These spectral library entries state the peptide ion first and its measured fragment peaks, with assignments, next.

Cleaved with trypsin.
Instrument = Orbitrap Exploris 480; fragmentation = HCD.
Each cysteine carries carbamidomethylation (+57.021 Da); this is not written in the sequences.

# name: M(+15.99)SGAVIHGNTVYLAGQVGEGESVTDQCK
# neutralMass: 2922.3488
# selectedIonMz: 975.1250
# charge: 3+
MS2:
101.071 = 94 = Imm-Q
129.067 = 50 = int GA
136.076 = 207 = Imm-Y
147.113 = 57 = y1
186.088 = 77 = int GQ
257.126 = 101 = int AGQ
277.157 = 62 = int YL
285.156 = 58 = int GQV
307.143 = 88 = y2
348.193 = 56 = int YLA
363.135 = 46 = b4
370.211 = 45 = int LAGQ
418.177 = 61 = y3-NH3
435.204 = 73 = y3
492.734 = 75 = b10^2
528.274 = 62
533.273 = 109
533.761 = 43 = b11-NH3^2
542.262 = 46 = b11^2
545.305 = 53
550.230 = 102 = y4
615.291 = 43 = b12-NH3^2
623.797 = 204 = b12^2
651.274 = 284 = y5
652.291 = 80
659.334 = 46
680.346 = 82 = b13^2
680.846 = 112 = b13^2 iso1
692.392 = 43
707.351 = 72 = b14-NH3^2
712.349 = 45 = b7
715.865 = 75 = b14^2
744.465 = 50
750.354 = 92 = y6
772.441 = 54
837.374 = 245 = y7
838.392 = 95
857.936 = 44 = b17^2
957.530 = 53
966.436 = 93 = y8
984.460 = 71 = b10
1023.439 = 348 = y9
1024.455 = 145
1065.523 = 55 = b11-H2O
1083.526 = 295 = b11
1084.551 = 132
1134.483 = 50 = y10-H2O
1152.503 = 104 = y10
1192.505 = 50
1209.503 = 999 = y11
1211.521 = 143
1246.579 = 267 = b12
1247.609 = 154
1308.557 = 240 = y12
1359.674 = 161 = b13
1419.624 = 46 = y13-NH3
1430.739 = 117
1431.733 = 129
1487.760 = 84 = b15
1493.659 = 164 = y14
1494.685 = 122
1564.711 = 75 = y15
1615.833 = 62
2197.966 = 43
Confidence: high, 99%

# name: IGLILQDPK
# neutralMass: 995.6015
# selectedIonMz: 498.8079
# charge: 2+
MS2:
102.055 = 113
104.053 = 69
110.071 = 162
120.081 = 999
129.102 = 352 = y1-H2O
130.086 = 86 = y1-NH3
136.076 = 164
141.066 = 92
143.118 = 189 = a2
144.066 = 119
147.113 = 243 = y1
159.076 = 224
171.113 = 432 = b2
175.119 = 135
187.071 = 177
187.144 = 131
189.087 = 250
197.128 = 104
199.180 = 278
200.139 = 67
201.123 = 122
215.139 = 217
217.081 = 111
218.149 = 105
226.118 = 69
227.174 = 133
228.134 = 250
233.164 = 127
239.174 = 102
244.165 = 478 = y2
254.149 = 185
272.159 = 201
284.196 = 409 = b3
313.223 = 201
341.219 = 179
346.209 = 99
357.213 = 65 = y6^2
367.233 = 351
369.285 = 74 = a4
385.245 = 243
397.279 = 112 = b4
445.279 = 125
459.289 = 106
486.267 = 145
487.253 = 111 = y4
544.344 = 315
550.264 = 270
594.320 = 83
599.347 = 100
600.334 = 467 = y5
634.322 = 262
657.428 = 333
663.369 = 315
683.374 = 87
713.418 = 359 = y6
746.418 = 183
768.461 = 68
769.462 = 78
781.390 = 313
810.415 = 209
826.504 = 129 = y7
827.531 = 234
883.524 = 468 = y8
884.547 = 606
Confidence: high, 99%

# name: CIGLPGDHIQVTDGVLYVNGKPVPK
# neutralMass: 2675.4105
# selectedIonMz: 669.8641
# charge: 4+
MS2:
101.071 = 94 = Imm-Q
102.055 = 314
120.081 = 290
129.102 = 152 = y1-H2O
133.043 = 140 = a1
136.075 = 418 = Imm-Y
143.118 = 110
147.112 = 160 = y1
155.081 = 160
173.092 = 709
173.128 = 81
185.164 = 133
201.086 = 690
201.122 = 91
213.087 = 98
213.159 = 88
244.165 = 286 = y2
246.126 = 999 = a2
260.197 = 83
274.122 = 227 = b2
288.203 = 146
316.150 = 110 = int VTD
331.142 = 321 = b3
347.170 = 124
373.128 = 88
416.234 = 94 = a4
440.286 = 100 = y4
444.222 = 105 = b4
459.292 = 350
501.292 = 95 = y9^2
530.756 = 166
606.360 = 963
607.371 = 198 = y11^2
625.406 = 81 = y6
684.378 = 88
719.444 = 681
739.445 = 307 = y7
741.901 = 175
745.072 = 79 = y21^3
745.723 = 85
759.325 = 128
788.325 = 108
798.441 = 209
823.849 = 282
832.532 = 145
835.414 = 187
837.487 = 102
838.512 = 226 = y8
847.977 = 78
859.369 = 178
905.490 = 169
923.887 = 885
947.469 = 102
950.566 = 117
961.574 = 89
963.456 = 81
980.428 = 176
1001.575 = 256 = y9
1004.010 = 133
1028.565 = 139
1060.507 = 91
1114.666 = 110 = y10
1119.540 = 130
1289.642 = 92
Confidence: fairly high, 90%